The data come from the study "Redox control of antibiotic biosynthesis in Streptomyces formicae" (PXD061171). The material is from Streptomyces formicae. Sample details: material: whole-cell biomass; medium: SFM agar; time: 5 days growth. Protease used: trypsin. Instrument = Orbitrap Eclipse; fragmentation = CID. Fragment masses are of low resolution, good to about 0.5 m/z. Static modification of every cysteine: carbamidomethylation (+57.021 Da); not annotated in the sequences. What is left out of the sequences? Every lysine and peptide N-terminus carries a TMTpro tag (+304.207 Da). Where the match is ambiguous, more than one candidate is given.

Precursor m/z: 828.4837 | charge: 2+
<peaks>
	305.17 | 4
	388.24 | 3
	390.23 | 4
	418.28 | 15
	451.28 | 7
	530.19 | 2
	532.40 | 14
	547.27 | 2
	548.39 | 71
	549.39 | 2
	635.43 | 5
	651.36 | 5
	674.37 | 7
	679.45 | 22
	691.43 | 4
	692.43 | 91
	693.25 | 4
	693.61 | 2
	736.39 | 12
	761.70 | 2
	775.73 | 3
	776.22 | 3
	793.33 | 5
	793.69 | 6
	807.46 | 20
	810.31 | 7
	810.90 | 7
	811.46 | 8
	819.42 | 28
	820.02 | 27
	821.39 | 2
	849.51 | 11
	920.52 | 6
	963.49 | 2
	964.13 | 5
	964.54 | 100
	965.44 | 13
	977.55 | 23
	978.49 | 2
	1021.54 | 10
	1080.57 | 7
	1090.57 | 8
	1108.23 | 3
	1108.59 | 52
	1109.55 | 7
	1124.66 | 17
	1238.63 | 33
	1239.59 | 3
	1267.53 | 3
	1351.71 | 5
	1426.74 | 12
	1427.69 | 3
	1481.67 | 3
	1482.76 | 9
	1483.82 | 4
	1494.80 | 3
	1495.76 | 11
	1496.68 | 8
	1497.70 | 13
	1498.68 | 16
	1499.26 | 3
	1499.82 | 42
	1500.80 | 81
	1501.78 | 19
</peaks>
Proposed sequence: LNFGLDGSPK
Reliability: 99%
Next best: none close
Mods: only the fixed ones; Elemental formula: C63[13C]14H124N14[15N]4O21; Error: -0.7 ppm; Matched intensity: 64%; Bonds covered: 9 of 9; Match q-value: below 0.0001; Protein: Amine oxidase (KY5_6313, A0A291QHY4); Species: Streptomyces formicae; Observed mass: 1654.953 Da
Fragment matches: a1 (390.23), b1 (418.28), y1 (451.28), b2 (532.40), y2 (548.39), y2 iso1 (549.39), y3 (635.43), a3 (651.36), y4-H2O (674.37), b3 (679.45), y4 (692.43), y4 iso1 (693.25), b4 (736.39), y5 (807.46), precursor-H2O++ (819.42), b5 (849.51), y6 (920.52), b6 (964.54), b6 iso1 (965.44), y7 (977.55), y7 iso1 (978.49), b7 (1021.54), a8 (1080.57), b8-H2O (1090.57), b8 (1108.59), b8 iso1 (1109.55), y8 (1124.66), y9 (1238.63), y9 iso1 (1239.59)